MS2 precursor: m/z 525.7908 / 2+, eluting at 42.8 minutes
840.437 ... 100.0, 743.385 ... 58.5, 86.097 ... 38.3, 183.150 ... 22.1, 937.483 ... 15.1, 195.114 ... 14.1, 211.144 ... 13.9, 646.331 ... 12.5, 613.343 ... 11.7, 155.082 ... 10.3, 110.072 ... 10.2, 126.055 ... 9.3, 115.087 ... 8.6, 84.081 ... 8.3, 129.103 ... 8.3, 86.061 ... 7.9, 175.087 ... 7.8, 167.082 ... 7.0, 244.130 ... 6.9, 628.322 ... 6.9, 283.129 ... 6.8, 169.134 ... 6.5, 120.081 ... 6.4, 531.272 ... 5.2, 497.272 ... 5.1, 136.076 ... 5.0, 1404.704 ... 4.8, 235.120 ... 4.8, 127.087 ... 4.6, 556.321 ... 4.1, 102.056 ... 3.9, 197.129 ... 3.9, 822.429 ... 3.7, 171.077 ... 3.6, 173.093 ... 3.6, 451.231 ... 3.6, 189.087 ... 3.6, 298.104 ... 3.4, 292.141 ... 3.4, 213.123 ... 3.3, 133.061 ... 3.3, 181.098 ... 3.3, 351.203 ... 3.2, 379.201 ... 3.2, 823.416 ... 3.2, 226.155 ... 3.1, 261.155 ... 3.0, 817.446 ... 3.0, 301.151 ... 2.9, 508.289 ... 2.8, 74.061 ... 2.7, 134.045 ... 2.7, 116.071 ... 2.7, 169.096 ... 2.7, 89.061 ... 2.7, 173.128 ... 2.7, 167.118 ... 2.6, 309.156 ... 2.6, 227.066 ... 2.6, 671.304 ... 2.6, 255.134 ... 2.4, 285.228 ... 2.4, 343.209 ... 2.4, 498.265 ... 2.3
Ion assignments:
| m/z | ion |
|---|---|
| 116.071 | y1 |
| 213.123 | y2 |
| 646.331 | y6 |
| 743.385 | y7 |
| 840.437 | y8 |
| 937.483 | y9 |
| 211.144 | b2 |
| 195.114 | y2-H2O |
| 823.416 | y8-NH3 |
| 183.150 | a2 |
| 127.087 | int PG-CO |
| 155.082 | int PG |
| 531.272 | int PGYGR |
| 628.322 | int PPGYGR |
| 86.097 | imm. L/I |
| 136.076 | imm. Y |
Call: LPPPGYGRPP, 0.99
Molecular formula: C50H75N13O12; Precursor error: +1.2 ppm; Cleavages seen: 6 of 9; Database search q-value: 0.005; Protein: Enamelin (ENAM, Q9NRM1); Precursor neutral mass: 1049.567 Da; Stretches of unproven order: G5-R8

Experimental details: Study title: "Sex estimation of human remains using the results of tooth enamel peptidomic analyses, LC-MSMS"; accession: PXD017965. Organism: Homo sapiens. Enamel etched with 1.5 M HCl (three 4-min or one 10-min incubation), dried, desalted on SDB-XC StageTips; nanoLC on 50 cm C18 column, Q Exactive Plus, data-dependent HCD MS/MS. Experimental condition: material: tooth enamel (archaeological remains). The peptides were not produced by a protease digestion step.